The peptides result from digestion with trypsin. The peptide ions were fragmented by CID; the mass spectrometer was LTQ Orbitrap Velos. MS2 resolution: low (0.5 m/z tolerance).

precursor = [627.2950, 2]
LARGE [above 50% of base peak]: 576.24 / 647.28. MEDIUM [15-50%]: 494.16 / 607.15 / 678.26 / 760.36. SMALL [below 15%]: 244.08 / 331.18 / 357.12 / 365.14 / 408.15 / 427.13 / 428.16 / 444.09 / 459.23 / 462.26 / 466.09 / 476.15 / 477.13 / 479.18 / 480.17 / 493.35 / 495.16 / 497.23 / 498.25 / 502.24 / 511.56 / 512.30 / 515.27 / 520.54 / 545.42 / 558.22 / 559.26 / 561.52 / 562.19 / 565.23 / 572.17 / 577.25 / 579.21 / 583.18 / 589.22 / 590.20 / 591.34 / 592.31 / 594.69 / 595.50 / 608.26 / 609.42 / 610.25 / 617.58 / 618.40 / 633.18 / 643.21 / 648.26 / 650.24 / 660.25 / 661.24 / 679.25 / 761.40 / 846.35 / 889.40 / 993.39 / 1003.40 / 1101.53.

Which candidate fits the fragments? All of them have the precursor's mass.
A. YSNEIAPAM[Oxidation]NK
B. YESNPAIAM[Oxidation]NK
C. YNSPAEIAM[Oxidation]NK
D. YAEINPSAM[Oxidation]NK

Pick A, YSNEIAPAM[Oxidation]NK.

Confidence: secure
Annotated peaks:
mz,ion
408.15,y3
479.18,y4
576.24,y5
647.28,y6
760.36,y7
889.40,y8
1003.40,y9
502.24,y9++
365.14,b3
494.16,b4
607.15,b5
678.26,b6
846.35,b8
993.39,b9
244.08,y2-NH3
462.26,y4-NH3
558.22,y5-H2O
559.26,y5-NH3
476.15,b4-H2O
589.22,b5-H2O
590.20,b5-NH3
660.25,b6-H2O
661.24,b6-NH3
466.09,a4
579.21,a5
650.24,a6
618.40,precursor-H2O++
495.16,b4 isotope
577.25,y5 isotope
591.34,b5-NH3 isotope
608.26,b5 isotope
648.26,y6 isotope
679.25,b6 isotope
761.40,y7 isotope